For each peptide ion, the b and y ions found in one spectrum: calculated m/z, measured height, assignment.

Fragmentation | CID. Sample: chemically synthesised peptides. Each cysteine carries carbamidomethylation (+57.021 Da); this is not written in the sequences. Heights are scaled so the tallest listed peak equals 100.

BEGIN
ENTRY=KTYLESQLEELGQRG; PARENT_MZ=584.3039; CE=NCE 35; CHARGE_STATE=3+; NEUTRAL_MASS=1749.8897
232.140, 3 [y2+]
265.656, 2 [y5++]
330.177, 2 [y6++]
360.199, 10 [y3+]
361.690, 2 [b6++]
394.698, 3 [y7++]
417.220, 87 [y4+]
425.719, 1 [b7++]
451.241, 4 [y8++]
482.261, 8 [b8++]
506.297, 6 [b4+]
530.305, 15 [y5+]
546.782, 28 [b9++]
611.304, 24 [b10++]
623.307, 1 [y11++]
635.340, 7 [b5+]
659.347, 22 [y6+]
667.846, 100 [b11++]
679.849, 1 [y12++]
696.356, 18 [b12++]
722.372, 2 [b6+]
760.386, 8 [b13++]
761.381, 2 [y13++]
788.390, 6 [y7+]
811.905, 1 [y14++]
838.436, 1 [b14++]
850.430, 6 [b7+]
901.474, 1 [y8+]
963.515, 5 [b8+]
1092.557, 3 [b9+]
1221.600, 5 [b10+]
END

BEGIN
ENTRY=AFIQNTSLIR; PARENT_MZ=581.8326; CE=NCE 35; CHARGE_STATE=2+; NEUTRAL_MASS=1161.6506
175.119, 7 [y1+]
219.113, 25 [b2+]
288.203, 13 [y2+]
332.197, 21 [b3+]
401.287, 13 [y3+]
416.238, 9 [y7++]
460.255, 15 [b4+]
472.780, 100 [y8++]
488.319, 26 [y4+]
546.314, 11 [y9++]
574.298, 30 [b5+]
589.367, 48 [y5+]
675.346, 8 [b6+]
703.410, 69 [y6+]
762.378, 4 [b7+]
831.468, 74 [y7+]
875.462, 5 [b8+]
944.552, 31 [y8+]
988.546, 15 [b9+]
END

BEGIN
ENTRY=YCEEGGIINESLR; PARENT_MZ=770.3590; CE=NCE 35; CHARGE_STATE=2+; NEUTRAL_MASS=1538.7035
288.203, 2 [y2+]
324.101, 33 [b2+]
375.235, 18 [y3+]
453.144, 19 [b3+]
504.278, 22 [y4+]
582.186, 29 [b4+]
608.812, 1 [y11++]
618.321, 95 [y5+]
639.208, 7 [b5+]
688.827, 17 [y12++]
696.229, 8 [b6+]
731.405, 100 [y6+]
809.313, 37 [b7+]
844.489, 19 [y7+]
901.510, 38 [y8+]
922.398, 39 [b8+]
958.532, 87 [y9+]
1036.440, 7 [b9+]
1087.574, 53 [y10+]
1165.483, 14 [b10+]
1216.617, 80 [y11+]
1252.515, 3 [b11+]
1365.599, 7 [b12+]
END